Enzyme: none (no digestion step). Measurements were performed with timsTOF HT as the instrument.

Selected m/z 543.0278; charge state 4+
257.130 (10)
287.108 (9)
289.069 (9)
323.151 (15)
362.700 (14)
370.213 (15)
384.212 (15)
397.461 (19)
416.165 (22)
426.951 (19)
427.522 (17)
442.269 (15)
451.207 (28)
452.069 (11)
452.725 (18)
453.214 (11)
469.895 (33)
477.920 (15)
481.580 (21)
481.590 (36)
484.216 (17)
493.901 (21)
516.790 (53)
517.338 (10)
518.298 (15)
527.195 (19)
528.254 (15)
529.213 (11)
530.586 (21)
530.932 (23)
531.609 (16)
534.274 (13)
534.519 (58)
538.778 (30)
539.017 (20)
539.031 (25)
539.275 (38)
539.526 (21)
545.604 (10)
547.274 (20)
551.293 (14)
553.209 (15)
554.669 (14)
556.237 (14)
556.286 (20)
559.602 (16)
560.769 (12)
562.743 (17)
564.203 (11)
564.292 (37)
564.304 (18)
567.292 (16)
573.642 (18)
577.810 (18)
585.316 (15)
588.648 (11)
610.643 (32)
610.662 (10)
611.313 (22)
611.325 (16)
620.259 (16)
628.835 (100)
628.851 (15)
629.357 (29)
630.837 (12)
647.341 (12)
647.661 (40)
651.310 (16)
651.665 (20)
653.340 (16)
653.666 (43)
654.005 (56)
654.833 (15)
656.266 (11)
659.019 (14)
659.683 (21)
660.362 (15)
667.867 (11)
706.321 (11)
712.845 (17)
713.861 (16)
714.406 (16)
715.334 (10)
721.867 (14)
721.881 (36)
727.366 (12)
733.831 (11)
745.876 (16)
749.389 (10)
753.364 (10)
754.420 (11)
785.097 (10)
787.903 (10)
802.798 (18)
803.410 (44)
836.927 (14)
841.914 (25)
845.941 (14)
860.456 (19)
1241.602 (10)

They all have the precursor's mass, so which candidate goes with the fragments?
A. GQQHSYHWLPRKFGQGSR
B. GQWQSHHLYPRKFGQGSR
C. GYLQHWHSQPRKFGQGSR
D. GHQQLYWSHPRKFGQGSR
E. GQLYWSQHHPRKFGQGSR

D, peptide GHQQLYWSHPRKFGQGSR.

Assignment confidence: very strong, 99%
Peak identities:
323.151 → b3
370.213 → int(QQL)
451.207 → b4
481.590 → y12^3
516.790 → y9^2
538.778 → p-NH3^4
539.031 → p-NH3^4 13C
547.274 → b5-NH3
564.292 → b5
573.642 → y14^3
585.316 → y10^2
628.835 → y11^2
651.310 → y6
659.019 → y16^3
714.406 → int(PRKFGQ)
721.867 → y12^2
727.366 → b6
803.410 → y13^2